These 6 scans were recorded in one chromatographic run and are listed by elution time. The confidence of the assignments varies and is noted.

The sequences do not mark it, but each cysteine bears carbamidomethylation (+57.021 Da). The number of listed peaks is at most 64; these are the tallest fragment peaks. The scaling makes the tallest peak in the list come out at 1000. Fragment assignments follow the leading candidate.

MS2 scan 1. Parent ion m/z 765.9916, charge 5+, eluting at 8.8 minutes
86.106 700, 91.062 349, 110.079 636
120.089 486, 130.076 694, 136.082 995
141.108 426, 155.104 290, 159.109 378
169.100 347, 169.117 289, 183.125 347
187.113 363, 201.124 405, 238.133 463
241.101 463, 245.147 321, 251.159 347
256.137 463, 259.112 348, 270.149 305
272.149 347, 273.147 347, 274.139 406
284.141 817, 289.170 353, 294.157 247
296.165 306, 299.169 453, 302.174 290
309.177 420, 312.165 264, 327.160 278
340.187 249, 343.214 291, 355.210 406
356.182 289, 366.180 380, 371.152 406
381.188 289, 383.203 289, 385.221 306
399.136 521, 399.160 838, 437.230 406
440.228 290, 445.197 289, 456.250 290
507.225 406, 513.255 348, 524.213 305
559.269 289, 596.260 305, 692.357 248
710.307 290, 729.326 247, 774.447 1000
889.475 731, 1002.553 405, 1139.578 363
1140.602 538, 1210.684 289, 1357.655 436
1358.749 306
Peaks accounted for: y4++ 251.159, y7 +ATT 774.447, y8 +D 889.475, y9 +L 1002.553, y3-NH3 385.221
Hits:
* NGSITSVQAVYVPADDLTDPAPASVFAHLDATTVLNR - 0.60
* none of these - 0.40

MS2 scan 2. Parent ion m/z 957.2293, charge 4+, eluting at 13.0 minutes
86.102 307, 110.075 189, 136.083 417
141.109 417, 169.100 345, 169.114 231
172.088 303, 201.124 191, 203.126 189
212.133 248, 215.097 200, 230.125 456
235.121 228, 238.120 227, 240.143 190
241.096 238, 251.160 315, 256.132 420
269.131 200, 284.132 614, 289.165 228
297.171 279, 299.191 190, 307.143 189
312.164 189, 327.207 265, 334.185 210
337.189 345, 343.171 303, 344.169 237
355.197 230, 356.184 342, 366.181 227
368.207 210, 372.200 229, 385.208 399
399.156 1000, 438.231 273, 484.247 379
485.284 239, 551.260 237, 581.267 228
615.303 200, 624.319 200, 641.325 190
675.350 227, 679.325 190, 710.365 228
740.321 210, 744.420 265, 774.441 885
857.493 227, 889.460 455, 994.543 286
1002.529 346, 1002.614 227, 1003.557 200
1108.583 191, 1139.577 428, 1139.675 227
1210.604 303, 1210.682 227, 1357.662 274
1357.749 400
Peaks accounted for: y2 +NR 289.165, y4++ +VL 251.160, y7 +ATT 774.441, y8 +D 889.460, y12 1357.749, b3-H2O 241.096, b7-H2O 641.325
Hits:
* NGSITSVQAVYVPADDLTDPAPASVFAHLDATTVLNR - 0.60
* none of these - 0.40

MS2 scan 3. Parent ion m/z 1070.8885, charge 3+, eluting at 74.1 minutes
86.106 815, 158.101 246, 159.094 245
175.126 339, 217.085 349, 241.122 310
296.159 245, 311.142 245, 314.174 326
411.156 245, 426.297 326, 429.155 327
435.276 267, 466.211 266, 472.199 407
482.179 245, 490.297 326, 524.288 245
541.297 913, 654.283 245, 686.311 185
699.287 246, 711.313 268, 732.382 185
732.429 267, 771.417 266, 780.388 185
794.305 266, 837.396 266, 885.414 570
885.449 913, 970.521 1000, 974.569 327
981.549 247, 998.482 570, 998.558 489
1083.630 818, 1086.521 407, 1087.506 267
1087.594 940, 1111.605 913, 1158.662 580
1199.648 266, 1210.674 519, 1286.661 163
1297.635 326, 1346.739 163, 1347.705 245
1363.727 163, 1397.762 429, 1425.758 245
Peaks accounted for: y4 490.297, y6 +LE 732.429, y8 +EI 974.569, y10 +AL 1158.662, b8 885.449, b10 +LL 1111.605, b11 +V 1210.674, b13 +SQ 1425.758, y12-H2O 1397.762, b5-NH3 524.288
Hits:
* RLGVDTENLLVSQPDTGEQALEILETITR - 0.90
Calculated mass: 3209.6780 Da
Order not fixed by the main ion series: R1-N8, S12-Q13, P14-Q19, A20-L21, E22-I23, L24-E25, T26-R29

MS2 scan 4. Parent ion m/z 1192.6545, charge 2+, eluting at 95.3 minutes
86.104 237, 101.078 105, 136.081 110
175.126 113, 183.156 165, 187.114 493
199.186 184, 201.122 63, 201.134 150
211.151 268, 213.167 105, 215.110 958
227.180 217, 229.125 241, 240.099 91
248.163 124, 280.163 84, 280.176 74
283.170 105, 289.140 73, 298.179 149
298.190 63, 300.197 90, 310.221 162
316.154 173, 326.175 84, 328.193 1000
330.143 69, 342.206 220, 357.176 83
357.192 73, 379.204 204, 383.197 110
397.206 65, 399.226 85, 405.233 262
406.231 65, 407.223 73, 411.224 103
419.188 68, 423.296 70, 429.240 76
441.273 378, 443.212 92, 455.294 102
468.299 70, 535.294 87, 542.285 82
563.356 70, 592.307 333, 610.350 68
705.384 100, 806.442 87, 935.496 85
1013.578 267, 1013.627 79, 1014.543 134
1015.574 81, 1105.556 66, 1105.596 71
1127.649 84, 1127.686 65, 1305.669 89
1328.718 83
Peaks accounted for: y2 +TK 248.163, y3 +M 379.204, y5 +GV 535.294, y6 +G 592.307, y7 +L 705.384, y8 +T 806.442, y9 +E 935.496, y11 +GI 1105.596, b3 +DVL 328.193, b4 +L 441.273, a3 300.197, int(VTP) 298.179, int(DVT) 316.154, int(LLD) 342.206, int(TPLS) 399.226
Hits:
* DVLLLDVTPLSLGIETLGGVMTK - 0.90
Calculated mass: 2383.3284 Da
Order not fixed by the main ion series: D1-L3, L5-L12, G13-I14, G19-V20, T22-K23

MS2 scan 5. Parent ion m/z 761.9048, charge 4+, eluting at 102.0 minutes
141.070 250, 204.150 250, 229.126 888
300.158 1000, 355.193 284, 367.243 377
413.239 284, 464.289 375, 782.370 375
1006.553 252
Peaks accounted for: y4 464.289, b3 +DIA 300.158, b4 +I 413.239
Hits:
* DIAILTGGQVISEELGLSLENAEVEFLGK - 0.60
* none of these - 0.40

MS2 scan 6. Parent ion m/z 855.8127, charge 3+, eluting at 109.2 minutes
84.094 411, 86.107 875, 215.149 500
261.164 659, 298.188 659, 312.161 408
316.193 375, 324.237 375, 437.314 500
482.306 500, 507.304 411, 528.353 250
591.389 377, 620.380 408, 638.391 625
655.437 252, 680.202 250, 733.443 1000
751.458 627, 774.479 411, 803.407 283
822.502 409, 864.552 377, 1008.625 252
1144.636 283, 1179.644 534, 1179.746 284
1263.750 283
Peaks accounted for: y7 774.479, y11 1144.636, b6 638.391, b7 +I 751.458, b8 +I 864.552, b11 +AED 1179.644, b6-H2O 620.380, b7-H2O 733.443
Hits:
* EGKPLLIIAEDIEGEALTTLVVNK - 0.90
Calculated mass: 2564.4313 Da
Order not fixed by the main ion series: E1-L6, A9-D11, I12-E13, G14-L17, T18-K24

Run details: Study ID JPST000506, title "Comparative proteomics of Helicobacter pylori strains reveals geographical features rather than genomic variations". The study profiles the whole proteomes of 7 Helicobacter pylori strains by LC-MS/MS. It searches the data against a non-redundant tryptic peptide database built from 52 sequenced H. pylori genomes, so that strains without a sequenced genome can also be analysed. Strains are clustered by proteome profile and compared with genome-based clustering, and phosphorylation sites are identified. Conditions of this sample: organism: Helicobacter pylori. Digested with trypsin.